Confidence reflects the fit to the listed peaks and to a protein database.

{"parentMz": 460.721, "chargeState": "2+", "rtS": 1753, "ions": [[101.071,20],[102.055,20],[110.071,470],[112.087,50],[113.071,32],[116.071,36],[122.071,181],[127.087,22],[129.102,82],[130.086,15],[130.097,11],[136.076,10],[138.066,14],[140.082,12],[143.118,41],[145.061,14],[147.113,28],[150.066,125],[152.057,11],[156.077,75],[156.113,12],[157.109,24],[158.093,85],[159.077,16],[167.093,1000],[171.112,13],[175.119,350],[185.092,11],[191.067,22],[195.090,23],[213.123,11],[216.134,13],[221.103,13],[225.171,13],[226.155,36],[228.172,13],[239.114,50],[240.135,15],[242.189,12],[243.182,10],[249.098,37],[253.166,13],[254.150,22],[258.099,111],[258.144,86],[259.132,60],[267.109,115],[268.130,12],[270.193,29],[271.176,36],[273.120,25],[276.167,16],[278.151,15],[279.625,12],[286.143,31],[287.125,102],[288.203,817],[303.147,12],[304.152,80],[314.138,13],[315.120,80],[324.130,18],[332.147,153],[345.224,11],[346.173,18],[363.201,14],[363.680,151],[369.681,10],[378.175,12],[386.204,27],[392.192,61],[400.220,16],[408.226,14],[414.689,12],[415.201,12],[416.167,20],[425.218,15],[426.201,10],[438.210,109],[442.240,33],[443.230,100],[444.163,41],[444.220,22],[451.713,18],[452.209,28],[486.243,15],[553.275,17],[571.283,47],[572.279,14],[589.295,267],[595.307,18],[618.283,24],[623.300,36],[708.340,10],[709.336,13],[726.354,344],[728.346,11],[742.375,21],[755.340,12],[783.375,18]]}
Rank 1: [Carbamidomethyl]-HHEPSTR (prob. 60%) or H[Carbamidomethyl]HEPSTR (prob. 25%)
The peaks do not settle the modification site.
Protein match: Filaggrin (FLG, P20930); Location: 1561-1567; Taxon: Homo sapiens
Marked peaks for the leading candidate: y1 = 175.12, y2 = 276.17, y3 = 363.20, y5 = 589.30, y6 = 726.35, y6++ = 363.68, b1 = 195.09, b2 = 332.15, b4++ = 279.63, y1-H2O = 157.11, y1-NH3 = 158.09, y3-NH3 = 346.17, y4-H2O = 442.24, y4-NH3 = 443.23, y5-H2O = 571.28, y5-H2O++ = 286.14, y6-H2O = 708.34, b2-H2O = 314.14, a1 = 167.09, a2 = 304.15, parent-H2O++ = 451.71, parent-NH3++ = 452.21, int PS = 185.09, int HE-CO = 239.11, int HE-H2O = 249.10, int HE = 267.11, immonium E = 102.06, immonium H = 110.07, immonium R-NH3 = 112.09

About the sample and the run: Sample organism: Homo sapiens. The sample: material: skin stratum corneum (tape strip); clinical group: actinic keratosis lesion. Digested with trypsin. Instrument: Q Exactive (fragmentation by HCD).